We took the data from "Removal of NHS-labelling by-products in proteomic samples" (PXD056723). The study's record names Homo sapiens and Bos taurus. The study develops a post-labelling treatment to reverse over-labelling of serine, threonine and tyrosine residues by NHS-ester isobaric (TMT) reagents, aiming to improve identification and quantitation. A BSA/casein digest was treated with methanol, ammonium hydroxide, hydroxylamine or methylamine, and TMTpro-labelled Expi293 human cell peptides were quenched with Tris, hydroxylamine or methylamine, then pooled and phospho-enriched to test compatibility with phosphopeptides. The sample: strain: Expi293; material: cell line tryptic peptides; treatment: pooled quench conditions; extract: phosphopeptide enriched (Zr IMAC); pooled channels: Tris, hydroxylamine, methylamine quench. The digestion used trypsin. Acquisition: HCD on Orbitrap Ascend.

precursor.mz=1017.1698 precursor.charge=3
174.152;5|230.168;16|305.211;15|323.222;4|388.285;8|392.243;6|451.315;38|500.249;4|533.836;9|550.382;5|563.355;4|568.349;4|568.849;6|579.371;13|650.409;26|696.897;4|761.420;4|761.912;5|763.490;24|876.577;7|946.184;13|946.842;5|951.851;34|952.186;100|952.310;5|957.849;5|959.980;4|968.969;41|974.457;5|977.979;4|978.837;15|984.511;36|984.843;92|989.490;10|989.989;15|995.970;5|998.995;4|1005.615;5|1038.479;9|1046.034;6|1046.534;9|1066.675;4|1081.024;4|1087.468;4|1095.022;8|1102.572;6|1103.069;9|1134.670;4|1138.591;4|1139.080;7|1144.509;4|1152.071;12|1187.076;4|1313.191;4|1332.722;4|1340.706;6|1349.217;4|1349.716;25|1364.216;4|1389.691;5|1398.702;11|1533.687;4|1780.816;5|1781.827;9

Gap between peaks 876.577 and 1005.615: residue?
A gap of 129.038 fits glutamate (E), residue mass 129.043.

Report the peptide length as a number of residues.
17 residues long.

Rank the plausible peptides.
[+304.2071]-SLK[+304.2071]ES[+79.9663]EQES[+79.9663]EEEILAQK[+304.2071] (prob. 99%)

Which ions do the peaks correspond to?
305.211 = whole tag | 392.243 = b1 | 451.315 = y1 | 533.836 = b4++ | 568.349 = b5-H3PO4++ | 579.371 = y2 | 650.409 = y3 | 696.897 = b7-H3PO4++ | 761.420 = b8-H3PO4++ | 763.490 = y4 | 876.577 = y5 | 984.511 = precursor-H3PO4+++ | 984.843 = precursor-H3PO4+++ isotope | 1005.615 = y6 | 1038.479 = b12-H3PO4++ | 1066.675 = b4 | 1087.468 = b12++ | 1095.022 = b13-H3PO4++ | 1134.670 = y7 | 1187.076 = b15-H3PO4++ | 1332.722 = y9-H3PO4

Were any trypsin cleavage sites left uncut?
The enzyme failed to cut after K3, giving a count of 1.

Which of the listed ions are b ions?
b1, b4 and b12.